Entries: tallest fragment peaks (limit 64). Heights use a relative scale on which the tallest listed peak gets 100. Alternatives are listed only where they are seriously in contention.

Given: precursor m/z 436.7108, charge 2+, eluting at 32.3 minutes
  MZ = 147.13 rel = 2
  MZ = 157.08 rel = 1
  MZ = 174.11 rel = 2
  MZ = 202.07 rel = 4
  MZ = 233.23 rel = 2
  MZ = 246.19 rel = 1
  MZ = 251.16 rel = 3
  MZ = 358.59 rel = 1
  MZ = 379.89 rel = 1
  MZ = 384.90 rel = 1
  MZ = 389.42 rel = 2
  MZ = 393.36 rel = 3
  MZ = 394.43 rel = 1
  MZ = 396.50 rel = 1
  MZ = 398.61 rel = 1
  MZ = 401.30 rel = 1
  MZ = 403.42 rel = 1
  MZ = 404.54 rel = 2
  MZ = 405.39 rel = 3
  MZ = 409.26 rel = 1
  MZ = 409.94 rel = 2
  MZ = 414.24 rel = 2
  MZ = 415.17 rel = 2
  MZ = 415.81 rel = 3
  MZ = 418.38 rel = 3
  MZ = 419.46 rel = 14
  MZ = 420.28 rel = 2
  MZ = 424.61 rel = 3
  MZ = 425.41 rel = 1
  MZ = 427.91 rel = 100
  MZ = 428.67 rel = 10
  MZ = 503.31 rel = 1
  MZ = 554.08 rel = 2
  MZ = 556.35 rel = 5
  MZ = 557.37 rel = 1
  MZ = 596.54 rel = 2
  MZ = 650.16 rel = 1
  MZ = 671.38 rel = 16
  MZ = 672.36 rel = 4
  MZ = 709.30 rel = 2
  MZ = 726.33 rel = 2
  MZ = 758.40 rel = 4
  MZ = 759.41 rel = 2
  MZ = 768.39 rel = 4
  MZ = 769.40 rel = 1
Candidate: NSDYFVK
Match confidence: 99%
Modified residues: none | Theoretical neutral mass: 871.4076 Da | Mass error: -0.6 ppm | Species: Clostridioides difficile | Observed mass: 871.407 Da | Order not fixed by the main ion series: F5-K7
Peaks accounted for: 174.11 = a2, 202.07 = b2, 393.36 = y3, 427.91 = prec-H2O++, 556.35 = y4, 557.37 = y4 isotope, 671.38 = y5, 672.36 = y5 isotope, 709.30 = b6-NH3, 758.40 = y6, 759.41 = y6 isotope

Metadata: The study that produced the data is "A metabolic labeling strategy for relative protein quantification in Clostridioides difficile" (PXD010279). The sample comes from Clostridioides difficile 630. Conditions of this sample: strain: 630Δerm; material: cells; extract: cytosolic protein fraction; medium: brain heart infusion (BHI) complex medium; time: late exponential phase; internal standard: 15N-labelled cells grown on 15N-CDCM. Digested with trypsin. Spectra were acquired by CID fragmentation; the instrument was LTQ Orbitrap Velos. Expect fragment mass errors of up to 0.5 m/z.